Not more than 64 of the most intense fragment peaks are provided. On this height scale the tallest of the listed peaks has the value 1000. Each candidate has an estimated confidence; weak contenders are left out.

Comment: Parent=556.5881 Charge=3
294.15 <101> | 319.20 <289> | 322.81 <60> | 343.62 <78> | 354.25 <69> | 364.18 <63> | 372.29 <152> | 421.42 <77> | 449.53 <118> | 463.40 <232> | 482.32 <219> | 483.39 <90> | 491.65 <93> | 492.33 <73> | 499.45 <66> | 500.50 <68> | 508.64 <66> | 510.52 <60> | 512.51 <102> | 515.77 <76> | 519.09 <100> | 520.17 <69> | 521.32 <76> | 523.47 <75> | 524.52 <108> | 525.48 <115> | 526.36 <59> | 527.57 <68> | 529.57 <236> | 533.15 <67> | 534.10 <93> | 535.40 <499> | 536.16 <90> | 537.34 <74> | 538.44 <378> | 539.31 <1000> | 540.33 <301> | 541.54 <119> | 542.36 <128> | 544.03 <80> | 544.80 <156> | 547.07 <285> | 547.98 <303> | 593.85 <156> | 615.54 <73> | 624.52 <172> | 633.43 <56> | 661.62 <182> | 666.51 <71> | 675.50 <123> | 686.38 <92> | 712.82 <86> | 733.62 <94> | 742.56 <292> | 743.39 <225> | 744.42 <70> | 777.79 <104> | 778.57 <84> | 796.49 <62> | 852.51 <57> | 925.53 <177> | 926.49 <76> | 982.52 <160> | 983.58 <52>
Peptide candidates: {"IAVHPDYQ[+0.9840]GM[+15.9949]GYGSR": "99%"}
Theoretical neutral mass: 1666.7410 Da | Mass error: +0.9 ppm | Intensity explained: 45% | Cleavages seen: 10 of 14 | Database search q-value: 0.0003
Interpreted peaks:
319.20 → y3
372.29 → y7++
421.42 → b4
463.40 → b8++
482.32 → y4
483.39 → y4 13C
491.65 → b9++
521.32 → y5-H2O
539.31 → y5
540.33 → y5 13C
593.85 → b11++
624.52 → y11++
633.43 → b6
675.50 → b12++
686.38 → y6
742.56 → y13++
777.79 → y14++
796.49 → b7
925.53 → b8
926.49 → b8 13C
982.52 → b9
983.58 → b9 13C

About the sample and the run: Organism: Homo sapiens. Conditions of this sample: strain: HEK293T; material: cells; treatment: bait: MALAT1-targeting guide RNA; method: CARPID proximity labelling, LC-MS/MS. The protein sample was treated with trypsin for digestion. Expect fragment mass errors of up to 0.5 m/z.